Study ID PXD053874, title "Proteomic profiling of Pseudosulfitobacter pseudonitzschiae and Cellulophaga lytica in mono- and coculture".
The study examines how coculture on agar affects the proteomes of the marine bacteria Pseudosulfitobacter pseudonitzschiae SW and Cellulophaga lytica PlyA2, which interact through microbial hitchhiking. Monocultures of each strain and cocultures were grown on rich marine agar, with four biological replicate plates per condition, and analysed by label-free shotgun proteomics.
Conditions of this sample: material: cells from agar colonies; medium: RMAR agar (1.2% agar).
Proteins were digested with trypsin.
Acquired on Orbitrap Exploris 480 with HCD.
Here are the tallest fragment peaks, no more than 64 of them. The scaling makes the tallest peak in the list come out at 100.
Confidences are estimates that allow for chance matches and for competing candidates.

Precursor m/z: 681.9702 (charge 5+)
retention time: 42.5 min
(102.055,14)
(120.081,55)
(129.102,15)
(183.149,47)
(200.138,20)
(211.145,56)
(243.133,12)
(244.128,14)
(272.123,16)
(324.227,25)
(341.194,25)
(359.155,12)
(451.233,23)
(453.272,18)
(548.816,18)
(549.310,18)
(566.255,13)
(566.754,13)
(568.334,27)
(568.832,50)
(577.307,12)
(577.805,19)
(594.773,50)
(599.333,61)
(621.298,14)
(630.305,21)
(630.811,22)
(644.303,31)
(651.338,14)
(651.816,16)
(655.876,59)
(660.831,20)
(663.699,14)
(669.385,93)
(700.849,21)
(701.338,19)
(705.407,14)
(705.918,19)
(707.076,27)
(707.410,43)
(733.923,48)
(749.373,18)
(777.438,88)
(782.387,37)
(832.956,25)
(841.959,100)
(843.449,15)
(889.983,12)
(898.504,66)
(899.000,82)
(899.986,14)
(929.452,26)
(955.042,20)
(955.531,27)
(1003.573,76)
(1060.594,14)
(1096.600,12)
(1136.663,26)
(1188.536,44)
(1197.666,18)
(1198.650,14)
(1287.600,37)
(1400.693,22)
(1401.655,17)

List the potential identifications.
LGIHTEMFSDGVLPLIESGVITGEDKVVKHGK
Est. probability: 99%

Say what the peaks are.
  102.055 Imm-E
  120.081 Imm-F
  129.102 y1-H2O
  183.149 internal LP-CO
  211.145 internal LP
  243.133 internal IE
  244.128 internal DK
  272.123 internal DGV
  324.227 internal LPL
  341.194 y3
  359.155 internal SDGV
  453.272 internal PLIE
  548.816 y10++
  566.255 b10++
  566.754 b10++ isotope
  594.773 b11++
  599.333 y11++
  644.303 b12++
  651.338 b6
  655.876 y12++
  669.385 y19+++
  700.849 b13++
  705.407 y13++
  707.076 y20+++
  707.410 y20+++ isotope
  733.923 y14++
  749.373 b14++
  777.438 y15++
  782.387 b7
  832.956 y16-H2O++
  841.959 y16++
  889.983 y17-NH3++
  898.504 y17++
  899.000 y17++ isotope
  929.452 b8
  955.042 y18++
  1003.573 y19++
  1096.600 y10
  1188.536 b11
  1197.666 y11
  1287.600 b12
  1400.693 b13

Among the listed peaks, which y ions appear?
y3, y10, y11, y12, y13, y14, y15, y16, y17, y18, y19 and y20.